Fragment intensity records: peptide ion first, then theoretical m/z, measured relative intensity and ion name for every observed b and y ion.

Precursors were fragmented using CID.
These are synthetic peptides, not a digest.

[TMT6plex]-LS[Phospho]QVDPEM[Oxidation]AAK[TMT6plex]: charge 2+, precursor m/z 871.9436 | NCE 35
343.254 60 b1
376.276 90 y1
447.313 40 y2
510.253 30 b2
518.350 40 y3
638.311 20 b3
665.385 60 y4
737.380 140 b4
794.428 30 y5
852.407 629 b5
891.481 999 y6
1006.508 140 y7
1078.502 40 b7
1105.576 60 y8
1225.537 10 b8
1233.635 100 y9
1296.574 10 b9
1367.612 30 b10
1400.633 20 y10

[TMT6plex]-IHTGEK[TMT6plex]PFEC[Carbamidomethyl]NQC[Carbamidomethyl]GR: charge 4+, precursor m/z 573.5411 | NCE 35
232.140 91 y2
240.660 61 b2²⁺
291.184 91 b3²⁺
319.695 61 b4²⁺
343.254 91 b1
375.566 696 b6³⁺
384.216 182 b5²⁺
392.171 394 y3
397.655 182 y6²⁺
407.917 61 b7³⁺
456.940 363 b8³⁺
462.177 30 y7²⁺
480.313 394 b2
499.954 939 b9³⁺
508.913 61 y10³⁺
520.230 303 y4
535.711 61 y8²⁺
551.927 61 y11³⁺
553.297 999 b10³⁺
562.845 818 b6²⁺
584.237 666 y9²⁺
591.312 303 b11³⁺
604.617 394 y13³⁺
634.273 787 y5
638.382 30 b4
684.906 121 b8²⁺
687.341 30 b13³⁺
706.348 121 b14³⁺
749.427 333 b9²⁺
762.866 212 y10²⁺
767.425 30 b5
794.303 394 y6
827.387 121 y11²⁺
829.442 61 b10²⁺
855.898 272 y12²⁺
886.464 30 b11²⁺
906.422 91 y13²⁺
923.346 212 y7
1070.414 61 y8
1167.467 151 y9

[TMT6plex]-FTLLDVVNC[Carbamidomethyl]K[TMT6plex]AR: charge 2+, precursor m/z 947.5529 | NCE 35
377.239 120 b1
478.286 170 b2
538.316 200 y7²⁺
591.370 250 b3
595.829 20 y8²⁺
603.414 40 y3
652.371 10 y9²⁺
704.454 220 b4
708.913 20 y10²⁺
759.437 50 y11²⁺
763.445 80 y4
819.481 999 b5
824.978 60 b10²⁺
860.497 190 b11²⁺
877.488 210 y5
918.550 380 b6
976.556 190 y6
1017.618 140 b7
1075.624 959 y7
1131.661 60 b8
1190.651 370 y8
1291.692 20 b9
1303.735 290 y9
1416.819 140 y10
1517.867 240 y11
1648.950 30 b10
1719.987 130 b11

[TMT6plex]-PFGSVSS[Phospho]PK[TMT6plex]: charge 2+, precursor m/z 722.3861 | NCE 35
376.276 80 y1
473.328 999 y2
474.291 210 b2
531.313 20 b3
618.345 50 b4
640.327 20 y3
804.445 60 b6
970.481 30 y7
971.444 20 b7
1068.496 10 b8

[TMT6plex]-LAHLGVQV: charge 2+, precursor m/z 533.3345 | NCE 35
246.145 60 y2
332.721 20 b4²⁺
343.254 10 b1
345.213 10 y3
361.232 90 b5²⁺
362.211 50 y7²⁺
410.766 230 b6²⁺
414.291 30 b2
474.795 999 b7²⁺
515.319 60 y5
551.350 130 b3
664.434 80 b4
721.456 50 b5
820.524 250 b6

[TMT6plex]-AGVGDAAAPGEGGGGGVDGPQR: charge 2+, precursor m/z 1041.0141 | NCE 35
301.207 20 b1
358.229 40 b2
457.297 999 b3
514.319 40 b4
572.279 20 y5
629.346 689 b5
700.383 140 b6
728.369 20 y7
771.420 360 b7
784.358 10 y18²⁺
785.390 20 y8
842.411 569 y9
899.433 20 y10
939.510 20 b9
956.454 190 y11
996.531 40 b10
1085.497 10 y12
1125.574 120 b11
1142.518 30 y13
1182.595 20 b12
1239.571 549 y14
1296.638 20 b14
1310.608 150 y15
1353.660 10 b15
1381.646 70 y16
1410.681 20 b16
1452.683 490 y17
1509.750 30 b17
1567.710 20 y18
1624.731 819 y19
1681.798 10 b19
1723.799 10 y20
1780.821 40 y21
1906.909 10 b21

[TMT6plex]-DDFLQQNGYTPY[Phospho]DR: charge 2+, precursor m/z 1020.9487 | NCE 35
290.146 20 y2
345.197 140 b1
460.224 420 b2
533.176 40 y3
607.292 160 b3
630.228 659 y4
661.264 20 y10²⁺
717.806 60 y11²⁺
720.377 270 b4
731.276 310 y5
791.340 50 y12²⁺
848.435 330 b5
894.339 90 y6
951.361 589 y7
976.494 999 b6
1065.404 140 y8
1090.537 200 b7
1147.558 90 b8
1193.462 10 y9
1310.621 290 b9
1321.521 30 y10
1411.669 380 b10
1434.605 60 y11
1508.722 10 b11
1581.673 240 y12
1696.700 80 y13
1751.752 20 b12
1866.778 110 b13

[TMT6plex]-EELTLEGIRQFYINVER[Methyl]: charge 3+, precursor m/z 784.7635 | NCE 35
359.213 60 b1
417.246 10 y3
488.255 110 b2
531.289 60 y4
541.785 10 y8²⁺
601.339 90 b3
619.836 30 y9²⁺
635.864 150 b9²⁺
644.373 100 y5
676.378 30 y10²⁺
699.893 80 b10²⁺
702.387 140 b4
704.888 939 y11²⁺
769.410 100 y12²⁺
773.427 130 b11²⁺
807.436 110 y6
815.471 130 b5
825.952 40 y13²⁺
854.959 270 b12²⁺
876.476 90 y14²⁺
911.501 180 b13²⁺
933.018 240 y15²⁺
944.514 370 b6
954.504 160 y7
968.523 539 b14²⁺
997.539 220 y16²⁺
1001.535 140 b7
1018.057 240 b15²⁺
1082.563 999 y8
1114.619 60 b8
1270.720 10 b9

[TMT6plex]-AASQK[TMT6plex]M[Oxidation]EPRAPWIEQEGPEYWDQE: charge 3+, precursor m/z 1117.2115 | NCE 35
459.276 69 b3
472.800 34 b5²⁺
546.318 34 b6²⁺
577.225 103 y4
610.839 345 b7²⁺
737.416 69 b9²⁺
740.289 138 y5
772.935 103 b10²⁺
869.331 34 y6
914.501 241 b12²⁺
944.593 103 b5
966.384 379 y7
971.043 482 b13²⁺
1023.405 345 y8
1035.564 448 b14²⁺
1065.482 69 y17²⁺
1091.628 207 b6
1099.593 379 b15²⁺
1152.448 69 y9
1164.115 999 b16²⁺
1192.625 482 b17²⁺
1220.671 103 b7
1241.152 34 b18²⁺
1280.507 69 y10
1305.673 551 b19²⁺
1387.205 551 b20²⁺
1409.549 103 y11
1480.244 207 b21²⁺
1489.695 34 y22²⁺
1537.758 138 b22²⁺

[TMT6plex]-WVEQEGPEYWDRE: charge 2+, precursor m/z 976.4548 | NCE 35
304.162 130 y2
416.250 240 b1
419.188 20 y3
515.318 190 b2
605.268 90 y4
644.361 350 b3
768.331 400 y5
768.834 110 y12²⁺
772.419 290 b4
897.374 40 y6
901.462 739 b5
902.928 999 b12²⁺
958.483 240 b6
994.427 90 y7
1051.448 789 y8
1055.536 20 b7
1180.491 110 y9
1184.578 350 b8
1308.549 220 y10
1347.642 180 b9
1437.592 240 y11
1533.721 50 b10
1536.660 240 y12
1648.748 310 b11

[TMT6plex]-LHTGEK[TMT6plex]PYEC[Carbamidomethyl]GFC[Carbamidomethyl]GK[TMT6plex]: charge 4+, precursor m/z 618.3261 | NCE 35
291.184 10 b3²⁺
297.168 180 y3²⁺
343.254 10 b1
370.702 70 y4²⁺
375.566 50 b6³⁺
376.276 90 y1
384.216 20 b5²⁺
399.212 20 y5²⁺
407.917 10 b7³⁺
433.297 559 y2
462.271 40 b8³⁺
479.228 70 y6²⁺
480.313 50 b2
505.285 140 b9³⁺
543.749 20 y7²⁺
558.629 220 b10³⁺
562.845 539 b6²⁺
568.627 30 y10³⁺
577.636 529 b11³⁺
593.328 490 y3
626.659 679 b12³⁺
673.807 90 y9²⁺
680.002 999 b13³⁺
692.903 50 b8²⁺
699.010 30 b14³⁺
740.396 50 y4
757.424 200 b9²⁺
767.425 20 b5
797.418 50 y5
837.440 60 b10²⁺
852.436 10 y10²⁺
865.950 150 b11²⁺
939.485 160 b12²⁺
945.468 10 y12²⁺
957.448 20 y6

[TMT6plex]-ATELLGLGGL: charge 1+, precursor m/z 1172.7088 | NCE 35
402.255 40 b2
531.298 300 b3
644.382 450 b4
757.466 629 b5
814.487 759 b6
927.571 999 b7
984.593 490 b8
1041.614 390 b9

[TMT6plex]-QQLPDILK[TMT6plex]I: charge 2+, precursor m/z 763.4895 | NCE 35
358.229 260 b1
486.287 569 b2
489.360 190 y2
584.879 40 y8²⁺
599.371 659 b3
602.444 170 y3
696.424 10 b4
697.942 330 b8²⁺
715.528 639 y4
811.451 569 b5
830.555 40 y5
924.535 110 b6
927.608 999 y6
1037.619 150 b7
1040.692 190 y7
1168.750 140 y8